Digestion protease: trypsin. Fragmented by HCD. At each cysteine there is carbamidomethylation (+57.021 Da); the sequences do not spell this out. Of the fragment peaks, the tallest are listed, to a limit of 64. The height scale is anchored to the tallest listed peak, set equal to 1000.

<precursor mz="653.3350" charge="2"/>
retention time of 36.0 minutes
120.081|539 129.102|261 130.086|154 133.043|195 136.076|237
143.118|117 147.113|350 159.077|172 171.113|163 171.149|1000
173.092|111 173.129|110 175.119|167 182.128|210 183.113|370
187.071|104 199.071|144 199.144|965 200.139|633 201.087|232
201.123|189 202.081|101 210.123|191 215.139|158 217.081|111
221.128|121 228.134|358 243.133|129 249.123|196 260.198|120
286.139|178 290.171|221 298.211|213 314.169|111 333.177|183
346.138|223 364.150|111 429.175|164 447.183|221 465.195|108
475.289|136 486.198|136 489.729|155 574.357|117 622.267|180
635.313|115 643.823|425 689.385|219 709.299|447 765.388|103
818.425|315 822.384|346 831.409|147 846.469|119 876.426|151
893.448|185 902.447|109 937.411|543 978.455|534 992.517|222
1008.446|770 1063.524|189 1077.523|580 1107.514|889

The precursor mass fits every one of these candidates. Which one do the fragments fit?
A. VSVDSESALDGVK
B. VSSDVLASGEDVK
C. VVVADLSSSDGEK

Candidate C.

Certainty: probable
Peaks accounted for:
- 147.113: y1
- 333.177: y3
- 622.267: y6
- 709.299: y7
- 822.384: y8
- 937.411: y9
- 1008.446: y10
- 1107.514: y11
- 199.144: b2
- 298.211: b3
- 129.102: y1-H2O
- 130.086: y1-NH3
- 171.149: a2
- 286.139: internal VAD